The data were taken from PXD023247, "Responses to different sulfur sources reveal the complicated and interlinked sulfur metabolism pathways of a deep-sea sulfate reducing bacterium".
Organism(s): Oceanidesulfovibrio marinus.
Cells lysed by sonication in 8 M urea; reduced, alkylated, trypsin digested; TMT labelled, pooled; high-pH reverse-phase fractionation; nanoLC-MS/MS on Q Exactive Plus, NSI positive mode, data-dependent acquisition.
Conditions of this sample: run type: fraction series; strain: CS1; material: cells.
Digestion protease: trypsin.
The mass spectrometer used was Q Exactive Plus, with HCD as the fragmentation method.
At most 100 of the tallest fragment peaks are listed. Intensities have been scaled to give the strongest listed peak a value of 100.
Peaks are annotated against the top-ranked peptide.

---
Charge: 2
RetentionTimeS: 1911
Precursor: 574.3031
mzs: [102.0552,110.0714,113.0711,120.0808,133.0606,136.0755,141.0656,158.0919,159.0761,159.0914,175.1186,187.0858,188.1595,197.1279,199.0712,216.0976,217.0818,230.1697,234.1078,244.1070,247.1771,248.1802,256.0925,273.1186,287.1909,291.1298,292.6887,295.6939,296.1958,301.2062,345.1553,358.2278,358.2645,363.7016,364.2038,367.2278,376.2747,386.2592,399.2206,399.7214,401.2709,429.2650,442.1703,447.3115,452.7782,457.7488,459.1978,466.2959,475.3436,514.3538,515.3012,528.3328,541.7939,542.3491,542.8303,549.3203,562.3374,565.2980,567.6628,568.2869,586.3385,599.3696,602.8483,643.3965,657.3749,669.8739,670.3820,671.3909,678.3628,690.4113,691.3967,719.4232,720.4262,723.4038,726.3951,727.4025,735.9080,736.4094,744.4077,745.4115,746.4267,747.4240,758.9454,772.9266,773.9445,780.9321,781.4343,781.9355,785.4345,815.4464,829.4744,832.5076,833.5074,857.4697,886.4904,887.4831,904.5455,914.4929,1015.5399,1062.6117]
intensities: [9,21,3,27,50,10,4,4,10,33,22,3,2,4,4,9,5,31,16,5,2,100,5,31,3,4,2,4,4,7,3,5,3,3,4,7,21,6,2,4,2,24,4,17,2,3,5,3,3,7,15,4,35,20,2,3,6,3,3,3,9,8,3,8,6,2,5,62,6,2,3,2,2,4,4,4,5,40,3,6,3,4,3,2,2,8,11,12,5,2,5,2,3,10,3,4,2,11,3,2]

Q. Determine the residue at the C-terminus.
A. Asparagine, symbol N.

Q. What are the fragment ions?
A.
133.0606,y1 +N
234.1078,y2 +T
291.1298,y3 +G
301.2062,b1 +[TMT6plex]-A
429.2650,b2 +Q
542.3491,b3 +I
671.3909,b4 +E
857.4697,b5 +W
914.4929,b6 +G
1015.5399,b7 +T
216.0976,y2-H2O
217.0818,y2-NH3
273.1186,y3-H2O
459.1978,y4-H2O
401.2709,a2
514.3538,a3
643.3965,a4
829.4744,a5
565.2980,precursor-H2O++
345.1553,int. WGT
102.0552,imm. E
159.0914,imm. W
230.1697,whole tag

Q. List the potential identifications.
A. [TMT6plex]-AQIEWGTN (confidence 99%)

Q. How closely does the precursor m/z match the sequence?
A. Calc. m/z 574.3009, error +3.8 ppm.

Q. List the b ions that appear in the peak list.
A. b1, b2, b3, b4, b5, b6 and b7.

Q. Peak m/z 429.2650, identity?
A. m/z 429.2650 is due to b2, that is, the first 2 residues (AQ), charge 1+.

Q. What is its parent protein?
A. Hemerythrin (DQK91_01060, A0A6P1ZL72), residues 2 to 9.